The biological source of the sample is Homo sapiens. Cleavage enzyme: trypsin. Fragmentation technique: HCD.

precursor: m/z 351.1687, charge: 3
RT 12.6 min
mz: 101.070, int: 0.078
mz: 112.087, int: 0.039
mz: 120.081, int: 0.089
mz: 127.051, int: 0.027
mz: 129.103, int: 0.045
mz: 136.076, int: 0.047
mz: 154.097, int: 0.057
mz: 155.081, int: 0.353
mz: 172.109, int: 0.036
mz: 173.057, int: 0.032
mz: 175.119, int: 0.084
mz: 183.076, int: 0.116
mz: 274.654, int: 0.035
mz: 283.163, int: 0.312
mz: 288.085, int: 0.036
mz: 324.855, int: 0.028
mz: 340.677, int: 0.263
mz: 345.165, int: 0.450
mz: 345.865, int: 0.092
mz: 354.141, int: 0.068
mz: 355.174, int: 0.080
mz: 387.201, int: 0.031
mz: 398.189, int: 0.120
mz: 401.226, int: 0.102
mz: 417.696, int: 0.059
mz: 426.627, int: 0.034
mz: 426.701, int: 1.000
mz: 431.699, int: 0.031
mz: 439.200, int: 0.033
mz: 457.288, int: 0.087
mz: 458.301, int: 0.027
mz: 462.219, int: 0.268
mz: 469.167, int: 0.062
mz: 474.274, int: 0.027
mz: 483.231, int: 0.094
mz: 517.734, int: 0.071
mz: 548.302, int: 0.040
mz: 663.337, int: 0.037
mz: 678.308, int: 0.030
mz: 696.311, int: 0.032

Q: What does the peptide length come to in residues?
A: Length: 9 residues.

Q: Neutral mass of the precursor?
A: 1050.484 Da = 3 × (m/z − 1.00728).

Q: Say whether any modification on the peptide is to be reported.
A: No, none.

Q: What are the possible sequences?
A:
#1 QAGDDFSRR (confident)

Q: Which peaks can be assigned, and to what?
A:
a1: 101.070
imm R-NH3: 112.087
imm F: 120.081
a2: 172.109
internal GD: 173.057
y1: 175.119
b2-NH3: 183.076
y4²⁺: 283.163
internal GDD: 288.085
y5²⁺: 340.677
precursor-H2O³⁺: 345.165
b4-H2O: 354.141
y6²⁺: 398.189
y3-NH3: 401.226
y7-H2O²⁺: 417.696
y7²⁺: 426.701
y8²⁺: 462.219
b5-H2O: 469.167

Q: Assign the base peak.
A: The peak at m/z 426.701 is the ion y7²⁺, which here means the last 7 residues (GDDFSRR), charge 2+.